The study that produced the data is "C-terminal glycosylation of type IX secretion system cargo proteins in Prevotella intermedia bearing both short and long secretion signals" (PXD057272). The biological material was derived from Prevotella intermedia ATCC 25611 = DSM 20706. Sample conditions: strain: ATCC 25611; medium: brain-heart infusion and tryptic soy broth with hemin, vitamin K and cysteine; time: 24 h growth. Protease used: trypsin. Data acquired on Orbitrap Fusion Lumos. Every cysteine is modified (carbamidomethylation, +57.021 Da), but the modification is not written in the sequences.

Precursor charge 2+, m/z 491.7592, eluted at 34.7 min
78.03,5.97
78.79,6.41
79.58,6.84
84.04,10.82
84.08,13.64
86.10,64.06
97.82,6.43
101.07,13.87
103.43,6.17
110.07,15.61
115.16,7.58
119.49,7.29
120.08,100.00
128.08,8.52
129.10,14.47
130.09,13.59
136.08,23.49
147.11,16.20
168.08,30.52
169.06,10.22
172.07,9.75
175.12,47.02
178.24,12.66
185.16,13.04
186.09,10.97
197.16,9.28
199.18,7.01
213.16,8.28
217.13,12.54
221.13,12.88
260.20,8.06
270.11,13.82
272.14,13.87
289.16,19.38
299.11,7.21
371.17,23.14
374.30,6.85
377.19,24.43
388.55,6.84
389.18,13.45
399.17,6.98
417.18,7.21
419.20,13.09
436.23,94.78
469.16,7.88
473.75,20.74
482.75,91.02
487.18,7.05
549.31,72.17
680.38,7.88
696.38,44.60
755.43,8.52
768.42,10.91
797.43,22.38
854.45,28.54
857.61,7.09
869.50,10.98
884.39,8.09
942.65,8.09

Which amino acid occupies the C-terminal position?
Arginine (R)

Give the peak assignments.
175.12: y1 +R, 289.16: y2 +N, 436.23: y3 +F, 549.31: y4 +L, 696.38: y5 +F, 797.43: y6 +T, 854.45: y7 +G, 186.09: b2 +QG, 272.14: y2-NH3, 419.20: y3-NH3, 168.08: b2-H2O, 169.06: b2-NH3, 270.11: b3-NH3, 417.18: b4-NH3, 101.07: a1, 482.75: parent-H2O++, 84.04: Imm-Q-NH3, 86.10: Imm-L/I, 120.08: Imm-F

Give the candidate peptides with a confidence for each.
QGTFLFNR
ID confidence: 0.99

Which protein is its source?
GNAT family N-acetyltransferase (CTM59_02800, A0A2M8TMB2), residues 24 to 31 (shared; other genes: 12).